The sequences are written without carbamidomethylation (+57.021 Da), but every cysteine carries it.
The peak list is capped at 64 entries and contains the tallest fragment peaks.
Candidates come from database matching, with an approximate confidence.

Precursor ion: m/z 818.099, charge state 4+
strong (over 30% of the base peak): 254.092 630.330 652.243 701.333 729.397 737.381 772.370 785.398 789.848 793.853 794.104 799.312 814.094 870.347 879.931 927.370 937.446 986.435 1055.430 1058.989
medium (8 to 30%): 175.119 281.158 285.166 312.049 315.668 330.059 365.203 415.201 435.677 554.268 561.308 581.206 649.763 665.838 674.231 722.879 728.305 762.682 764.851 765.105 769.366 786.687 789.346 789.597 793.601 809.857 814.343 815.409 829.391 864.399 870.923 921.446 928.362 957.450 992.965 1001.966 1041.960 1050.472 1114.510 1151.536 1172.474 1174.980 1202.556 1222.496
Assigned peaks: {"175.119": "y1", "281.158": "y5(2+)", "285.166": "b2", "315.668": "y6-H3PO4(2+)", "365.203": "y7-H3PO4(2+)", "415.201": "b8-H3PO4(2+)", "435.677": "b7(2+)", "554.268": "b5-H3PO4", "561.308": "y5", "581.206": "b4", "630.330": "y6-H3PO4", "649.763": "b11(2+)", "652.243": "b5", "665.838": "y13-H3PO4(2+)", "701.333": "b6-H3PO4", "728.305": "y6", "729.397": "y7-H3PO4", "772.370": "b7-H3PO4", "793.601": "parent-H3PO4(4+)", "799.312": "b6", "815.409": "y16-H3PO4(2+)", "829.391": "b8-H3PO4", "864.399": "y16(2+)", "870.347": "b7", "879.931": "y17-H3PO4(2+)", "927.370": "b8", "928.362": "b8 iso1", "937.446": "y18-H3PO4(2+)", "957.450": "b9-H3PO4", "986.435": "y18(2+)", "1001.966": "y19-H3PO4(2+)", "1055.430": "b9", "1058.989": "y20-H3PO4(2+)", "1151.536": "y22-H3PO4(2+)", "1172.474": "b21(2+)"}
Suggested sequence: RQS(+79.97)EAFAGQNEDEADLKDDGSVVS(+79.97)GSNKR, 0.95
Modifications: phosphorylation on S3 and phosphorylation on S24
Monoisotopic mass: 3268.3671 Da
Matched intensity: 56%
Precursor neutral mass: 3268.367 Da
Order not shown by the fragments: R1-Q2, S3-E4, N10-E11, D12-E13, A14-S21, G25-K28

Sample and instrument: Species listed for the study: Saccharomyces cerevisiae and Homo sapiens. Experimental condition: extract: phosphopeptides (Fe(III)-IMAC enrichment). Instrument of acquisition: Orbitrap Fusion Lumos.